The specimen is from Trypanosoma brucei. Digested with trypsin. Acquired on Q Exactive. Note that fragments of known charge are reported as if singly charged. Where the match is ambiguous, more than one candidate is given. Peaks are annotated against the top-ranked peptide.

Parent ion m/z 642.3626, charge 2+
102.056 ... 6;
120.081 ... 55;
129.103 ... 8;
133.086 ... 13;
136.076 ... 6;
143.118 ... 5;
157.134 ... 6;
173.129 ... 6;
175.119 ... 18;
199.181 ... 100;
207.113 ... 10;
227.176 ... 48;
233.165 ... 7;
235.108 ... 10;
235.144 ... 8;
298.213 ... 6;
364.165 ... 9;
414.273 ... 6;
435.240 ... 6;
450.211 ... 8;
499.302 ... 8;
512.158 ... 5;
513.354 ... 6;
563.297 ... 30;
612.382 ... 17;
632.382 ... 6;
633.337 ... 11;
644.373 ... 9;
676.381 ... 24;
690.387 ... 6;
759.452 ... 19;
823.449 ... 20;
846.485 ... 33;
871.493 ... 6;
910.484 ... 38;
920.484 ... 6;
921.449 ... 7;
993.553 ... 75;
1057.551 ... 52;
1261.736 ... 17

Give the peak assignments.
y1+ +R 175.119, y3+ +M[+15.9949]I 435.240, y4+ +Q 563.297, y5+ +I 676.381, y6+ +F 823.449, y7+ +S 910.484, y8+ +F 1057.551, b2+ +LI 227.176, y4-CH4SO+ 499.302, y5-CH4SO+ 612.382, y6-CH4SO+ 759.452, y7-CH4SO+ 846.485, y8-CH4SO+ 993.553, a2+ 199.181, int FS-CO 207.113, int FS 235.108, immonium F 120.081

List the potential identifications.
LIFSFIQM[+15.9949]IR
P(correct): 99%

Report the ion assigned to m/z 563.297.
m/z 563.297 corresponds to y4+, i.e. the last 4 residues (QMIR), charge 1+.

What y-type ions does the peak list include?
y1, y3, y4, y5, y6, y7 and y8.

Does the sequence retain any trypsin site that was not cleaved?
None.